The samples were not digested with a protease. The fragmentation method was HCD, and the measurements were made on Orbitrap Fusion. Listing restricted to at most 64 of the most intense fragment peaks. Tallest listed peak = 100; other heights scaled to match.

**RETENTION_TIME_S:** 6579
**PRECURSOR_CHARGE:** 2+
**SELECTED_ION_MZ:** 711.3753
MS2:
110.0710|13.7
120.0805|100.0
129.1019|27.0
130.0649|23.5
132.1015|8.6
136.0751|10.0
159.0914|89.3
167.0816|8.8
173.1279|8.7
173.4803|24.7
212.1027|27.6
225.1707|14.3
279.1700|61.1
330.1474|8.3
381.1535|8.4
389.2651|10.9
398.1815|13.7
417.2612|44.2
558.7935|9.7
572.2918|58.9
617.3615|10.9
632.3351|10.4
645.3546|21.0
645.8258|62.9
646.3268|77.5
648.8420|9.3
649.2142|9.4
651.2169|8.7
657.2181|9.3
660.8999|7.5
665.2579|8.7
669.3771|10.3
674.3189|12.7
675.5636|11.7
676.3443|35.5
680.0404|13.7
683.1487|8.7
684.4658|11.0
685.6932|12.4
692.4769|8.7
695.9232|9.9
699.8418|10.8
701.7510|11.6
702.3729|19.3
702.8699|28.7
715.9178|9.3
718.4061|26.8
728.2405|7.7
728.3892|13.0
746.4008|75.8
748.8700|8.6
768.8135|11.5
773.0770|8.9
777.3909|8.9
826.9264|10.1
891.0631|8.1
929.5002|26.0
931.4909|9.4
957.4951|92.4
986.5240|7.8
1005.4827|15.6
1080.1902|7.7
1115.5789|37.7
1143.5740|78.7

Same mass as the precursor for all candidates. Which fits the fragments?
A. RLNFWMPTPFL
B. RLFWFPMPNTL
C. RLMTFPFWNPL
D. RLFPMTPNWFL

D. Matching b and y ions: 5 for A, 4 for B, 4 for C and 12 for D.

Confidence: secure
Peak assignments:
120.08	F immonium
957.50	b8
159.09	W immonium
1143.57	b9
646.33	b10++ iso1
746.40	b6
645.83	b10++
279.17	y2
572.29	b9++
417.26	b3
1115.58	a9
676.34	y5
702.87	prec-H2O++ iso1
212.10	internal PN
718.41	a6
929.50	a8
645.35	b5
702.37	prec-H2O++
1005.48	y8
398.18	internal PNW
728.39	b6-H2O
389.27	a3
617.36	a5
777.39	y6
132.10	y1
330.15	internal PMT